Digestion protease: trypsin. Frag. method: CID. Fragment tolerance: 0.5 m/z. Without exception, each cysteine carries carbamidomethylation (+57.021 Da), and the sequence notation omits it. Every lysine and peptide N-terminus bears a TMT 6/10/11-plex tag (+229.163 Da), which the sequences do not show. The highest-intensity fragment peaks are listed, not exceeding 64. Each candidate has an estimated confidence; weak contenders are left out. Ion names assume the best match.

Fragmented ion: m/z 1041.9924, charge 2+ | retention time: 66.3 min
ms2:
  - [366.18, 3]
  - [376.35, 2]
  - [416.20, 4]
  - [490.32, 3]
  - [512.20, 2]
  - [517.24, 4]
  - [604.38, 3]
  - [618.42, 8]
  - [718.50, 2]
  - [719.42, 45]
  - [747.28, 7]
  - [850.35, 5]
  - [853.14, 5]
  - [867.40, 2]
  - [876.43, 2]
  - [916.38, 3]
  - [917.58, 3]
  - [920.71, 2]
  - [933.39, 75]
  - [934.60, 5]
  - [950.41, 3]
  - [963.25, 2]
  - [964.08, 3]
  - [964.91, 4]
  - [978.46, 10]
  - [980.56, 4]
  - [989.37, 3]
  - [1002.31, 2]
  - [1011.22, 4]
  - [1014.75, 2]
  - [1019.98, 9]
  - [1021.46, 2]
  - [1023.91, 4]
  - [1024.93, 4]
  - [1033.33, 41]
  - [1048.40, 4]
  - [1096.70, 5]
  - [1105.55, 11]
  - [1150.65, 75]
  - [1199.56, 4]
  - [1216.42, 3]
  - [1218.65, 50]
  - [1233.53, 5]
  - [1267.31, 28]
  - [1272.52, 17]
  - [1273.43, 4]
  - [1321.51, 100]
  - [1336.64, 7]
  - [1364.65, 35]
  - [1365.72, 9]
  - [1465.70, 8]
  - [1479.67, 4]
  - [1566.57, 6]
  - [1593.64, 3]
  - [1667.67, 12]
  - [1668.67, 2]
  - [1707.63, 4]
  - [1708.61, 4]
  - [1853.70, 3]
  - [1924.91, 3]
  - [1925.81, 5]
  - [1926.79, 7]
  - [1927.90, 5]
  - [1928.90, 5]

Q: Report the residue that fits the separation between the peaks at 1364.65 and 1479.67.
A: That is a gap of 115.02, so it matches aspartate (D) (residue mass 115.03).

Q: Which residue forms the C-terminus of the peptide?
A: Residue: lysine (K).

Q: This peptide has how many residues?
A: 14 amino acid residues.

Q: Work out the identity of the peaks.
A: 376.35 is y1, 490.32 is y2, 618.42 is y3, 747.28 is y4, 876.43 is y5, 933.39 is y6, 1048.40 is y7, 1105.55 is y8, 1233.53 is y9, 1364.65 is y10, 1479.67 is y11, 1566.57 is y12, 1667.67 is y13, 416.20 is b1, 517.24 is b2, 604.38 is b3, 719.42 is b4, 850.35 is b5, 978.46 is b6, 1150.65 is b8, 1336.64 is b10, 1465.70 is b11, 1593.64 is b12, 1707.63 is b13, 916.38 is y6-NH3, 950.41 is a6, 1033.33 is p-H2O²⁺, 1365.72 is y10+i, 1668.67 is y13+i, 1708.61 is b13+i

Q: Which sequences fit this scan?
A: {"WTSDMQGDGEEQNK": 0.99}

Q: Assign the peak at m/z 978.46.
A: Peak at m/z 978.46, assigned b6: the first 6 residues (WTSDMQ), charge 1+.

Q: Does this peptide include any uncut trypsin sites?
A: None.

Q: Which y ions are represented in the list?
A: y1, y2, y3, y4, y5, y6, y7, y8, y9, y10, y11, y12 and y13.